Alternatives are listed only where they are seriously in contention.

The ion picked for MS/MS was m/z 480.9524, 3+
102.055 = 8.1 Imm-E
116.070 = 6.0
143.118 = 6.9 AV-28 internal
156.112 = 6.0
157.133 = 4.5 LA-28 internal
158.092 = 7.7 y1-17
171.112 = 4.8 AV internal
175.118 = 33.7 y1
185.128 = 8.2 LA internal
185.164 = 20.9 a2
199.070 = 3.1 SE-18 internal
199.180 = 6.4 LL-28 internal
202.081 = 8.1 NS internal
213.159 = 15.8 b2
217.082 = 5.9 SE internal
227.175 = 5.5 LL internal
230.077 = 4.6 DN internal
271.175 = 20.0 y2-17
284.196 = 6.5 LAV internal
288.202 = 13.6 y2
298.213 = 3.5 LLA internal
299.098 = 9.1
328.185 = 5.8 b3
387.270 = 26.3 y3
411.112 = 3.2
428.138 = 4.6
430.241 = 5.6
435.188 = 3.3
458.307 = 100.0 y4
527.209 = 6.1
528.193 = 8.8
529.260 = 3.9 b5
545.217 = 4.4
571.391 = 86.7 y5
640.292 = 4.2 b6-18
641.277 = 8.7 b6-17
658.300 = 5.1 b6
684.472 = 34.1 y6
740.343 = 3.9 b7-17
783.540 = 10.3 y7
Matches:
1. IVDNSEVLLAVLR [99%]
Formula: C64H113N17O20
Neutral mass: 1439.835 Da

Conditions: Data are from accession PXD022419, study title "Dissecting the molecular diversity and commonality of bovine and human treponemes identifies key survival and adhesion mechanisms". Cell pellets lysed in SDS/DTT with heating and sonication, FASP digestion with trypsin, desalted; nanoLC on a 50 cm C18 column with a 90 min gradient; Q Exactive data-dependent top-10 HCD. Recorded for this sample: material: cell pellet. Enzymatic digestion was performed using trypsin. Acquired on Q Exactive.